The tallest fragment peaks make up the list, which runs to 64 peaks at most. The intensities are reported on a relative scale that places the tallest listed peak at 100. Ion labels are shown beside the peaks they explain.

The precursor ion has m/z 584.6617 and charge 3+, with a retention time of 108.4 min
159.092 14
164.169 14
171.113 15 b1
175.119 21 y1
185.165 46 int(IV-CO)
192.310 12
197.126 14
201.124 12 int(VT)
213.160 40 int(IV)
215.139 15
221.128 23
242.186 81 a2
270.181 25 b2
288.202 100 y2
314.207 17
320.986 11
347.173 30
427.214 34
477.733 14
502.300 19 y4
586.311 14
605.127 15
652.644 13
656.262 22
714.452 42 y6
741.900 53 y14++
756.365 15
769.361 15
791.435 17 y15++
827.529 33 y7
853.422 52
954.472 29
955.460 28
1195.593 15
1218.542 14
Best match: [Carbamidomethyl]-IVTGGTDSHIVLVDLR
How sure: 90%
PTMs: carbamidomethylation on the N-terminus | Elemental formula: C76H130N22O25 | Mass error: +3.1 ppm | Matched intensity: 54% | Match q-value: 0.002 | Protein: Serine hydroxymethyltransferase (glyA, O66776) | Organism: Aquifex aeolicus | Observed mass: 1750.963 Da | Stretches of unproven order: T3-H9, V11-L12, V13-D14

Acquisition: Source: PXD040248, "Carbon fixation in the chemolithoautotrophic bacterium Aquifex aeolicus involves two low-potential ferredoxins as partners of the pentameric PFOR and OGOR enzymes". Derived from Aquifex aeolicus. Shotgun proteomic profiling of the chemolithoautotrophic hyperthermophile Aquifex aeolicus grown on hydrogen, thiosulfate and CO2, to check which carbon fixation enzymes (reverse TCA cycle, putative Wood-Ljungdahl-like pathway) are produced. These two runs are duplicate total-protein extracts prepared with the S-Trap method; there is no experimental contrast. Conditions of this sample: strain: VF5; material: cells; medium: SME mineral medium with H2/CO2 and thiosulfate; time: late exponential phase; extract: soluble fraction. Cleavage enzyme: trypsin. Fragmentation was carried out by HCD, with Q Exactive as the instrument.